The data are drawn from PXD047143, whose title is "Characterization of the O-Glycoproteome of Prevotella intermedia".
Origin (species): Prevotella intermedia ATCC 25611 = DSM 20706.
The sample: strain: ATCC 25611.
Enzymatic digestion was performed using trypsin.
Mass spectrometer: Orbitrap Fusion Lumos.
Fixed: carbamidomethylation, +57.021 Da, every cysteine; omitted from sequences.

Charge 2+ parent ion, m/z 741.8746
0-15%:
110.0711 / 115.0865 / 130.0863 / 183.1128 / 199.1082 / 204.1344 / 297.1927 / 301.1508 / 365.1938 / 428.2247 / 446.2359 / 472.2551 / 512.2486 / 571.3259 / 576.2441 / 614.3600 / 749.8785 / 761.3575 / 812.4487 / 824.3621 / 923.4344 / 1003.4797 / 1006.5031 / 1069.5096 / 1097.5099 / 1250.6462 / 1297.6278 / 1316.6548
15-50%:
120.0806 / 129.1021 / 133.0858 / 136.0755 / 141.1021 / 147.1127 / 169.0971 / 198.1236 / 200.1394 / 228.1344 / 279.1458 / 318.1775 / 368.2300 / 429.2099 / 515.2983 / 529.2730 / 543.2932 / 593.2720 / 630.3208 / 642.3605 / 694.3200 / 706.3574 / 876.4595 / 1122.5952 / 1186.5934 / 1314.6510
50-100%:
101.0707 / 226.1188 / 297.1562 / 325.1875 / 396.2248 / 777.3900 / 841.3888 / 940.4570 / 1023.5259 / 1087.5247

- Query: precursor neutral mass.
  1481.735 Da, from (m/z − 1.00728) × 2.

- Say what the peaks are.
  147.1127 [y1 +K]; 204.1344 [y2 +G]; 318.1775 [y3 +N]; 446.2359 [y4 +Q]; 593.2720 [y5 +M[+15.9949]]; 694.3200 [y6 +T]; 841.3888 [y7 +F]; 940.4570 [y8 +V]; 1087.5247 [y9 +F]; 1186.5934 [y10 +V]; 1314.6510 [y11 +Q]; 706.3574 [y12++ +P]; 169.0971 [b2 +AP]; 297.1562 [b3 +Q]; 396.2248 [b4 +V]; 543.2932 [b5 +F]; 642.3605 [b6 +V]; 129.1021 [y1-H2O]; 130.0863 [y1-NH3]; 301.1508 [y3-NH3]; 428.2247 [y4-H2O]; 429.2099 [y4-NH3]; 529.2730 [y5-CH4SO]; 576.2441 [y5-NH3]; 630.3208 [y6-CH4SO]; 777.3900 [y7-CH4SO]; 824.3621 [y7-NH3]; 876.4595 [y8-CH4SO]; 923.4344 [y8-NH3]; 1023.5259 [y9-CH4SO]; 1069.5096 [y9-H2O]; 1122.5952 [y10-CH4SO]; 1250.6462 [y11-CH4SO]; 1297.6278 [y11-NH3]; 279.1458 [b3-H2O]; 141.1021 [a2]; 368.2300 [a4]; 515.2983 [a5]; 198.1236 [int. PQ-CO]; 200.1394 [int. QV-CO]; 226.1188 [int. PQ]; 228.1344 [int. QV]; 325.1875 [int. PQV]; 472.2551 [int. PQVF]; 571.3259 [int. PQVFV]; 101.0707 [immonium Q]; 120.0806 [immonium F]

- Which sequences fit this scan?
  APQVFVFTM[+15.9949]QNGK
ID confidence: confident